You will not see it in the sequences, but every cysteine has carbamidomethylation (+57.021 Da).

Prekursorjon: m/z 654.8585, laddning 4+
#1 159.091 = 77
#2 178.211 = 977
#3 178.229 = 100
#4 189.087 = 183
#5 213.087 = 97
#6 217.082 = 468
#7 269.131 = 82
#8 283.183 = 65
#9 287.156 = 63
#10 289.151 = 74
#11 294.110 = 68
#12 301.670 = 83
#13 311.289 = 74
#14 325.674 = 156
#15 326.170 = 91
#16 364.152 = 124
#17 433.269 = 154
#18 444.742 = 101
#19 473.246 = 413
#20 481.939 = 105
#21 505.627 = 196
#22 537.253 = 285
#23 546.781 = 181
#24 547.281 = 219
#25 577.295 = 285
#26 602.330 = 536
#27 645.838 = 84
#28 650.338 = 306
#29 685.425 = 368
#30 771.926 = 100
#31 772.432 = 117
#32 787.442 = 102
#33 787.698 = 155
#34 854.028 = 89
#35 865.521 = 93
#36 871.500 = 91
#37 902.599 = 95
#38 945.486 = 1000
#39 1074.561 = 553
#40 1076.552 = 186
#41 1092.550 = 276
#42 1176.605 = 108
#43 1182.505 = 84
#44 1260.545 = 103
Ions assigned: 269.131 = b4++, 301.670 = y5++, 325.674 = b5++, 326.170 = PDL internal, 481.939 = b12+++, 537.253 = b4, 602.330 = y5, 650.338 = b5, 771.926 = b13++, 772.432 = b13++ iso1, 1074.561 = y9
Proposed peptide: DRQHLPLIKMNPVPDLFPPNFK
Certainty: 0.60
Close rivals: n/a
Neutral mass: 2615.405 Da
Probable second peptide in the scan: RFICPLTGM(+15.99)WPINTLK, 3+, precursor 655.01. Ions: 577.295 = b4, 685.425 = y6, 871.500 = y7, 1176.605 = y10

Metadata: Sample origin: Macaca mulatta. High Select depletion of abundant plasma proteins, detergent-cocktail extraction, precipitation and on-pellet trypsin digestion (SEPOD); nano-LC on 65 cm CSH C18 column, 180 min gradient, Orbitrap Fusion Lumos DDA, 240k MS1, HCD MS2 in Orbitrap. Enzymatic digestion was performed using trypsin. Instrument: Orbitrap Fusion Lumos; fragmentation: HCD.